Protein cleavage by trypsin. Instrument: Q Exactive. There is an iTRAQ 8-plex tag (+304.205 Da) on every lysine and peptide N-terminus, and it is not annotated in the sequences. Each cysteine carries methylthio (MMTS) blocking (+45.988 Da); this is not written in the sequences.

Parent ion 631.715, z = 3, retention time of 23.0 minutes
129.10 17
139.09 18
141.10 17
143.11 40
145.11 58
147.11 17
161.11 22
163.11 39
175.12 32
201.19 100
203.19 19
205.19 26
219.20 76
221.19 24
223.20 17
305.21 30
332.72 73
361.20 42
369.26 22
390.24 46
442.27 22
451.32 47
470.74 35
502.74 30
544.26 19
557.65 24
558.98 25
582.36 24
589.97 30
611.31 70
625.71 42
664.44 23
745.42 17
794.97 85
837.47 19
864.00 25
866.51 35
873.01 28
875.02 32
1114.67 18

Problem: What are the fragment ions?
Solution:
| m/z | ion |
|---|---|
| 175.12 | y1 |
| 664.44 | y3 |
| 332.72 | y3++ |
| 390.24 | y4++ |
| 369.26 | b1++ |
| 1114.67 | b4 |
| 625.71 | prec-H2O+++ |
| 305.21 | cleaved tag |

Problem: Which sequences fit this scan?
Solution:
1. KVYDDGKR	0.98

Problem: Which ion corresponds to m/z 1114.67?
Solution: You are looking at b4 at m/z 1114.67, which corresponds to the first 4 residues (KVYD), charge 1+.

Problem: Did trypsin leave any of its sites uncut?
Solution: Missed sites: 2, after K1 and K7.

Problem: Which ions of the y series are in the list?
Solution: y1, y3 and y4.